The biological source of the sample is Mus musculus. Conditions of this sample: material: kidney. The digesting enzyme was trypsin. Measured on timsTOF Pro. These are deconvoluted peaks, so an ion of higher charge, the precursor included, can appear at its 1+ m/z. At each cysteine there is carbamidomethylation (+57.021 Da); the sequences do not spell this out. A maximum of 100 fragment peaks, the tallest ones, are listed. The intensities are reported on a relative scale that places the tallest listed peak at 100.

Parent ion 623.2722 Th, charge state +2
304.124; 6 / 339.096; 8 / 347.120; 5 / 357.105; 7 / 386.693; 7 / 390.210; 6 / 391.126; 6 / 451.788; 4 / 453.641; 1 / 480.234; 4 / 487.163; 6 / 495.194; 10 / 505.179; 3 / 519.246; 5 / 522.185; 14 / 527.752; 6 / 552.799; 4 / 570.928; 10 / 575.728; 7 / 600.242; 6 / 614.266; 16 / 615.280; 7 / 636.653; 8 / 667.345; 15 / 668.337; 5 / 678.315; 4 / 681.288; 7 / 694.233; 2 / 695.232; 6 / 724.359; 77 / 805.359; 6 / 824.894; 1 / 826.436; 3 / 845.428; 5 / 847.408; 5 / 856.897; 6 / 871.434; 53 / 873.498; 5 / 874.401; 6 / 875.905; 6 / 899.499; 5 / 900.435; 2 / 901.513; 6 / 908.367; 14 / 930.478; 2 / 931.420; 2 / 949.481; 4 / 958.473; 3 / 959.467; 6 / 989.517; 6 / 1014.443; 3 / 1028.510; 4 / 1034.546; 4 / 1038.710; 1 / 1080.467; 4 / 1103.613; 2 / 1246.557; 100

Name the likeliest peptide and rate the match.
GDDSFGDK(hib)YR
How sure: good, 90%
Also possible: -

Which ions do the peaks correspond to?
724.36 (y5), 871.43 (y6), 614.27 (prec-H2O²⁺), 667.35 (y4), 522.19 (b5), 908.37 (b8), 357.11 (b4-H2O), 958.47 (y7), 694.23 (b7)